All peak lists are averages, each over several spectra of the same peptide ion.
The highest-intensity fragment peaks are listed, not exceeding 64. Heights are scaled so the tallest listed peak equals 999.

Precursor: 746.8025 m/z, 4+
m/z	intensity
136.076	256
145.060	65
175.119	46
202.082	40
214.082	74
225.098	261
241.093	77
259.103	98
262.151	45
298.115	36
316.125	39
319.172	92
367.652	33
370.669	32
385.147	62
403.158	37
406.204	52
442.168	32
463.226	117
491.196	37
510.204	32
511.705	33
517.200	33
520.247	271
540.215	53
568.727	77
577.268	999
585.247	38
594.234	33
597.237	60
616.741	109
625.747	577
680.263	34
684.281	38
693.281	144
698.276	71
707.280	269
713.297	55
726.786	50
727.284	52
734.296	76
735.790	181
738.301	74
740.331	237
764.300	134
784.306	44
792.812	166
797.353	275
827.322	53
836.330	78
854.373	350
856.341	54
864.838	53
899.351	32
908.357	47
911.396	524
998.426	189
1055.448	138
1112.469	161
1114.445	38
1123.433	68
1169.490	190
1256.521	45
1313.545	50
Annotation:
- 136.076: immonium Y
- 145.060: int SG
- 175.119: y1
- 202.082: int SGG
- 225.098: b2
- 259.103: int GGSG
- 262.151: y2
- 316.125: int SGGN
- 319.172: y3
- 367.652: b9++
- 370.669: y8++
- 406.204: y4
- 463.226: y5
- 511.705: b13++
- 520.247: y6
- 540.215: b7
- 568.727: b15++
- 577.268: y7
- 585.247: y15++
- 597.237: b8
- 616.741: b16-H2O++
- 625.747: b16++
- 698.276: b17-H2O++
- 707.280: b17++
- 726.786: b18-H2O++
- 727.284: b18-NH3++
- 734.296: b9
- 735.790: b18++
- 740.331: y8
- 764.300: b19++
- 792.812: b20++
- 797.353: y9
- 827.322: b21-H2O++
- 836.330: b21++
- 854.373: y10
- 864.838: b22++
- 899.351: b23-H2O++
- 908.357: b23++
- 911.396: y11
- 998.426: y12
- 1055.448: y13
- 1112.469: y14
- 1169.490: y15
- 1256.521: y16
- 1313.545: y17
Rank 1: HSGGSGGGHSGGSGGNYGGGSGSGGGSGGGYGGGSGSR
Posterior probability: 99%
PTMs: none | Source protein: Keratin, type I cytoskeletal 9 (KRT9, P35527) | Protein positions: 542-579 | Protein's organism: Homo sapiens | Stretches of unproven order: H1-S2, G3-G7, S10-S13

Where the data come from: The origin of the sample is Homo sapiens. Ion dissociation was performed by HCD.